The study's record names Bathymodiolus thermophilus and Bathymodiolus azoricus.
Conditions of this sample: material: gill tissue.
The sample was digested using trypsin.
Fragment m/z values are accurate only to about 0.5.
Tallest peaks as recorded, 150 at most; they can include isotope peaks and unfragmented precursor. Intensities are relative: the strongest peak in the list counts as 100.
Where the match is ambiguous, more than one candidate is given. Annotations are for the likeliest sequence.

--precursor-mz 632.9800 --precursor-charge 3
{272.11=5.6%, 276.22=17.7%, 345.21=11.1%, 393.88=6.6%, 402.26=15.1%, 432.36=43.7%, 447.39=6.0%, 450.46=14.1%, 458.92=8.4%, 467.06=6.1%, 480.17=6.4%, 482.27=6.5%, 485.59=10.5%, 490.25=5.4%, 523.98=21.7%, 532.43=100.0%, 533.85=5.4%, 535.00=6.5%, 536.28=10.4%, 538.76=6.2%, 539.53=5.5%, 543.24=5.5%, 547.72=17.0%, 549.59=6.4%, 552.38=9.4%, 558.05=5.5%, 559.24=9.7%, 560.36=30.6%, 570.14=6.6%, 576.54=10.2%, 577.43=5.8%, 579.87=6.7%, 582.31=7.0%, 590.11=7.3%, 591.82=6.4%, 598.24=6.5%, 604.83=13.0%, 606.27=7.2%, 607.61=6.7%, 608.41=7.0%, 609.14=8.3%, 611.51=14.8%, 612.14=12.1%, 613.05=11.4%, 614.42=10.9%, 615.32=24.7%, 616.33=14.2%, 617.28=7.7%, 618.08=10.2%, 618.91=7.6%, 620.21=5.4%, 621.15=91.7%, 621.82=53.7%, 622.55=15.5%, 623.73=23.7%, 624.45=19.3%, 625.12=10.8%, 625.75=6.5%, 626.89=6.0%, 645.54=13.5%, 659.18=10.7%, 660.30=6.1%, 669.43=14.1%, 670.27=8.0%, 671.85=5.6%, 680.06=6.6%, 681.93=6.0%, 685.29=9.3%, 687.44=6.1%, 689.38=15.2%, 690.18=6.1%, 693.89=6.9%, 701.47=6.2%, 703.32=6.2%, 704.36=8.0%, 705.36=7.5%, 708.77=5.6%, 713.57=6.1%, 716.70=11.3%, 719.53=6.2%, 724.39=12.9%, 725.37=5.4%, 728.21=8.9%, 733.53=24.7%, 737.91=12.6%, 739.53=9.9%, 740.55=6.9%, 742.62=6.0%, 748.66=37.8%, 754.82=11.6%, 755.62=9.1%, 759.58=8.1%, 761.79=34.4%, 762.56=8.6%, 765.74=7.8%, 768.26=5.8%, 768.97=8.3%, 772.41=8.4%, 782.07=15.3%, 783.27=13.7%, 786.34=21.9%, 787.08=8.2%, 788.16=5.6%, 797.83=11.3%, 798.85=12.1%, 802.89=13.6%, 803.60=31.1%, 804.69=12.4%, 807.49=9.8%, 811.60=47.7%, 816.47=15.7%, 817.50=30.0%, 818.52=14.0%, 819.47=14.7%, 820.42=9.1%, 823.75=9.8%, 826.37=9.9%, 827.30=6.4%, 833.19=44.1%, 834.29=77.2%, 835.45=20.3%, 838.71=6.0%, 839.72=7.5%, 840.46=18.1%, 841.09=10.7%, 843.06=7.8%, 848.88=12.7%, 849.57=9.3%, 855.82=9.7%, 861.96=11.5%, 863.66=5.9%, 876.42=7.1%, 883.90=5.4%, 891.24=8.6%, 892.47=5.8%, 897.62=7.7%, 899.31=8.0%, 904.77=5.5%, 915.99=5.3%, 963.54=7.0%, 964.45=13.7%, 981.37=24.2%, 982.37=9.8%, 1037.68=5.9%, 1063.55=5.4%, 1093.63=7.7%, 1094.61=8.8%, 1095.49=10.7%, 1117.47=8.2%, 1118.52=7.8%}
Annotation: 276.22 [y2+ +TR], 432.36 [y4+ +GV], 560.36 [y5+ +Q], 689.38 [y6+ +E], 803.60 [y7+ +N], 458.92 [y8++ +I], 1063.55 [y9+ +F], 532.43 [y9++], 748.66 [y13++], 848.88 [y15++ +NS], 402.26 [b4+], 703.32 [b7+ +PFG], 834.29 [b8+ +M], 981.37 [b9+ +F], 1094.61 [b10+ +I], 547.72 [b10++], 604.83 [b11++ +N], 669.43 [b12++ +E], 733.53 [b13++ +Q], 761.79 [b14++ +G], 811.60 [b15++ +V], 861.96 [b16++ +T], 690.18 [y6+ 13C], 804.69 [y7+ 13C], 835.45 [b8+ 13C], 982.37 [b9+ 13C]
Best match: VTNSPFGMFINEQGVTR
Certainty: 0.99
Also possible: none found
Chemical formula: C83H129N23O26S
Matched intensity: 33%
Bonds covered: 12 of 16
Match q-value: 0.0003
Measured neutral mass: 1895.918 Da